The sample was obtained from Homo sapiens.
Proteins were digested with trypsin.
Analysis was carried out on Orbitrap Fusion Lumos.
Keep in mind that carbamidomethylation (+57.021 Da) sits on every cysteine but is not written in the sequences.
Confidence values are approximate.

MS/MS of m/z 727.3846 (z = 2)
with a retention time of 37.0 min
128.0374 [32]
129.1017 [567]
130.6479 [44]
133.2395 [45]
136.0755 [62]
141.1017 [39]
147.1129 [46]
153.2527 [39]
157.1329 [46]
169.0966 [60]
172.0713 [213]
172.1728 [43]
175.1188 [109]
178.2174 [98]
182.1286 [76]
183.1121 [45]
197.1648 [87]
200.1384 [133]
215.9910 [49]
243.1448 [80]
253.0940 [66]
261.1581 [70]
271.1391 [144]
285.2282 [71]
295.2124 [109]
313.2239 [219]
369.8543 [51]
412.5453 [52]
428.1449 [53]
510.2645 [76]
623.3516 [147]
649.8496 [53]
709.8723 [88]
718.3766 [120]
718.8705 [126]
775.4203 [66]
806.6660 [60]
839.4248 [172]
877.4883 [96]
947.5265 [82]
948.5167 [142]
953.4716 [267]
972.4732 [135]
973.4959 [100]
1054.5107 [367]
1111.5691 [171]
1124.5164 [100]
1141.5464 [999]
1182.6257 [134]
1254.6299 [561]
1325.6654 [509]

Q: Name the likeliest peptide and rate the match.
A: KAISTNSELSTFR
ID confidence: almost certain

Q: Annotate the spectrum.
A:
175.12 → y1
182.13 → b2-H2O
183.11 → b2-NH3
200.14 → b2
285.23 → a3
295.21 → b3-H2O
313.22 → b3
510.26 → y4
623.35 → y5
718.38 → precursor-H2O^2+
718.87 → precursor-NH3^2+
839.42 → y7
953.47 → y8
1054.51 → y9
1124.52 → y10-NH3
1141.55 → y10
1254.63 → y11
1325.67 → y12

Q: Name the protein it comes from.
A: Collectin-12 (COLEC12, Q5KU26), residues 100 to 112.

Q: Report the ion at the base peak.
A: m/z 1141.5464 is identified as y10, representing the last 10 residues (STNSELSTFR), charge 1+.

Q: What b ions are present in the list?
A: b2 and b3.